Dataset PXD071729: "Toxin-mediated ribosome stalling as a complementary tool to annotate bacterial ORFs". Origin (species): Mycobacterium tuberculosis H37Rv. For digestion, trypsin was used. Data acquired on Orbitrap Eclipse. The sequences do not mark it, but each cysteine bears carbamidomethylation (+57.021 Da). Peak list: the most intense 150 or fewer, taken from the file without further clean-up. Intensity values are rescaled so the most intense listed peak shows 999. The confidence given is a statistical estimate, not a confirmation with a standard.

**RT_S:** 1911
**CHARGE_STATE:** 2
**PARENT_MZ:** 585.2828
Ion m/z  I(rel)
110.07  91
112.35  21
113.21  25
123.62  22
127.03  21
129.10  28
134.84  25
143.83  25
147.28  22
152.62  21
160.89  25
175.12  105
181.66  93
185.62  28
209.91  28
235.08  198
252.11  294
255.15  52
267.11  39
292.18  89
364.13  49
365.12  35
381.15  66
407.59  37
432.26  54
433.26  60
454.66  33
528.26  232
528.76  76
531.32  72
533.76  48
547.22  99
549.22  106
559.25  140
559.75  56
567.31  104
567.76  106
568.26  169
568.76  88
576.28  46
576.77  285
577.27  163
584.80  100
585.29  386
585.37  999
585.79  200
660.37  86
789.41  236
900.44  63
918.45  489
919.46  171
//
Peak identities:
  175.12 y(1)+ +R
  432.26 y(4)+ +GSL
  531.32 y(5)+ +V
  660.37 y(6)+ +E
  789.41 y(7)+ +E
  918.45 y(8)+ +E
  528.26 y(9)++ +H
  252.11 b(2)+ +NH
  381.15 b(3)+ +E
  900.44 y(8)-H2O+
  235.08 b(2)-NH3+
  364.13 b(3)-NH3+
  576.28 parent-H2O++
  576.77 parent-NH3++
  585.29 parent++
  267.11 int. HE
  110.07 imm. H
  528.76 y(9)++ M+1
  577.27 parent-NH3++ M+1
  585.79 parent++ M+1
  919.46 y(8)+ M+1
Peptide: NHEEEVGSLR
Estimated confidence: almost certain, 99%
Elemental formula: C47H76N16O19
Monoisotopic mass: 1168.5473 Da
Matched intensity: 56%
Backbone bonds with an ion: 7 of 9
Residues the ladder does not order: G7-L9